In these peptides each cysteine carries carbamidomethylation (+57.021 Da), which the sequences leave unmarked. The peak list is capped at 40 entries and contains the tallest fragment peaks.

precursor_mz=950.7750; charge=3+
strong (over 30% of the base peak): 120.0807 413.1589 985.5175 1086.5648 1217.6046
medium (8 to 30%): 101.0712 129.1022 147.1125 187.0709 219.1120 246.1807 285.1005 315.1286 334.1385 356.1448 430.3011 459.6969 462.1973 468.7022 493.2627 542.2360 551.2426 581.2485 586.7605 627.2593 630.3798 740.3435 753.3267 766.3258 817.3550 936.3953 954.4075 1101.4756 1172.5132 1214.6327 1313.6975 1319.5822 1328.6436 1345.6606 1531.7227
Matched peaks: y1+ +K = 147.1125, y2+ +V = 246.1807, y4+ +AL = 430.3011, y6+ +AE = 630.3798, y9+ +PEE = 985.5175, y9++ = 493.2627, y10+ +T = 1086.5648, y11+ +M = 1217.6046, y12+ +Q = 1345.6606, y14+ +GE = 1531.7227, b2+ +M[Oxidation]H = 285.1005, b3+ +Q = 413.1589, b5+ +PA = 581.2485, b8+ +GGA = 766.3258, b10+ +ST = 954.4075, b11+ +F = 1101.4756, b11++ = 551.2426, b12+ +A = 1172.5132, b12++ = 586.7605, b13+ +F = 1319.5822, b15++ +GE = 753.3267, b16++ +Q = 817.3550, y1-H2O+ = 129.1022, y12-NH3+ = 1328.6436, b10-H2O+ = 936.3953, b10-H2O++ = 468.7022, b11-H2O++ = 542.2360, int GE = 187.0709, int FA = 219.1120, int GEQ = 315.1286, int FGE = 334.1385, int PEE = 356.1448, int FGEQ = 462.1973, int PEEAEA = 627.2593, Q immonium = 101.0712, F immonium = 120.0807
Plausible peptides:
#1 M[Oxidation]HQPAGGASTFAFGEQMTPEEAEALVK (99%)
Chemical formula: C123H188N32O42S2
Monoisotopic mass: 2849.3000 Da
Precursor error: +1.1 ppm
Intensity explained: 94%
Cleavages seen: 16 of 26
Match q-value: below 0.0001
Source protein: DUF4057 domain-containing protein (Mp_1g05870, A0AAF6ALY6)
Protein positions: 71-97
Protein's organism: Marchantia polymorpha
Precursor neutral mass: 2849.303 Da
Stretches of unproven order: M1-H2, P4-A5, G6-A8, S9-T10, G14-E15, P19-E21, A22-E23, A24-L25

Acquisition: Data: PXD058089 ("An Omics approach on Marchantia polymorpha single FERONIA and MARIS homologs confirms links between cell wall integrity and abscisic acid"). The sample under study is from Marchantia polymorpha. Digestion protease: trypsin. The fragmentation method was HCD, and the measurements were made on Q Exactive Plus.